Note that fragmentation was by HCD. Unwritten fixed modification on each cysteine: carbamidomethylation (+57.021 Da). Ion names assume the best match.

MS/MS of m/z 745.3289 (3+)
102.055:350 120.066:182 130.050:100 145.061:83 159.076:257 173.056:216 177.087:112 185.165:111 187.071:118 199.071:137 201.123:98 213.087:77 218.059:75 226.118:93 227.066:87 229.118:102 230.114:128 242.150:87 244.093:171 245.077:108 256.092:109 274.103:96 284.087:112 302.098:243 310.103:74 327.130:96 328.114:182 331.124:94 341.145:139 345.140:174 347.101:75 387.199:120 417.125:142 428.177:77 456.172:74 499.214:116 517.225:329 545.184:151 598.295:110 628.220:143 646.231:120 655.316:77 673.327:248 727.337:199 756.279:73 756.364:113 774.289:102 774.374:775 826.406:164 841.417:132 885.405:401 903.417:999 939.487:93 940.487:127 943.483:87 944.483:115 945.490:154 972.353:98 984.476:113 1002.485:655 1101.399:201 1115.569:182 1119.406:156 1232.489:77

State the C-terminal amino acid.
Threonine (T)

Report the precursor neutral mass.
The value is 2232.965 Da, the product of (m/z − 1.00728) and 3.

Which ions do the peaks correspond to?
102.055 y1-H2O | 120.066 y1 | 145.061 a2 | 159.076 y2-H2O | 173.056 b2 | 177.087 y2 | 187.071 internal GE | 201.123 internal VE-CO | 226.118 internal PAG | 227.066 internal ED-H2O | 229.118 internal VE | 230.114 internal QT | 244.093 internal DQ | 245.077 internal ED | 274.103 a3 | 284.087 b3-H2O | 302.098 b3 | 327.130 internal DQT-H2O | 331.124 y4-H2O | 341.145 internal PAGD | 345.140 internal DQT | 387.199 internal ETR | 417.125 b4 | 499.214 y6-H2O | 517.225 y6 | 545.184 b5 | 628.220 b6-H2O | 646.231 b6 | 655.316 y7-H2O | 673.327 y7 | 756.279 b7-H2O | 756.364 y8-H2O | 774.289 b7 | 774.374 y8 | 885.405 y9-H2O | 903.417 y9 | 972.353 b9-H2O | 984.476 y10-H2O | 1002.485 y10 | 1101.399 b10-H2O | 1115.569 y11 | 1119.406 b10 | 1232.489 b11

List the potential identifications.
DGEDQTQDTELVETRPAGDGT [firm, 99%]

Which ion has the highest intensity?
m/z 903.417 is identified as y9, representing the last 9 residues (ETRPAGDGT), charge 1+.